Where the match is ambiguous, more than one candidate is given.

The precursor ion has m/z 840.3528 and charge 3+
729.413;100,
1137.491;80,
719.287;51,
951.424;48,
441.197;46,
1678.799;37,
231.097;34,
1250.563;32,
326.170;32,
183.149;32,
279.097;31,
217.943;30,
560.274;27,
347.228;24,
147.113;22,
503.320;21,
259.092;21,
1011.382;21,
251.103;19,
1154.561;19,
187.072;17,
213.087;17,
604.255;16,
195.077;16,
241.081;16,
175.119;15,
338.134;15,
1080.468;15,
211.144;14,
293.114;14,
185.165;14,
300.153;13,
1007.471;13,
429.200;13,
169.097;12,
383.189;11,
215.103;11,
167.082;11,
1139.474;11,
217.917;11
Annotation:
mz,ion
147.11,y1+
347.23,y3+
503.32,y5+
729.41,y7+
951.42,y8+
1080.47,y9+
1137.49,y10+
1250.56,y11+
259.09,b2+
241.08,b2-H2O+
338.13,b3-H2O+
231.10,a2+
183.15,internal PL-CO
187.07,internal GE
211.14,internal PL
251.10,internal DY-CO
279.10,internal DY
293.11,internal YE
300.15,internal ELG
326.17,internal PLD
383.19,internal PEGV
429.20,internal ELGE
441.20,internal PLDD
719.29,internal PLDDYD
Putative peptide: EEPLDDYDYELGEC[+119.0041]PEGVTVK (0.40)
Precursor neutral mass: 2518.037 Da

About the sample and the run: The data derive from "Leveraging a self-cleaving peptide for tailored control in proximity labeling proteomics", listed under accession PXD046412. organism=Homo sapiens. Digested with trypsin. Spectra were acquired on Q Exactive HF. Multiply charged fragments may be listed at their singly charged m/z, since the data were charge-deconvoluted.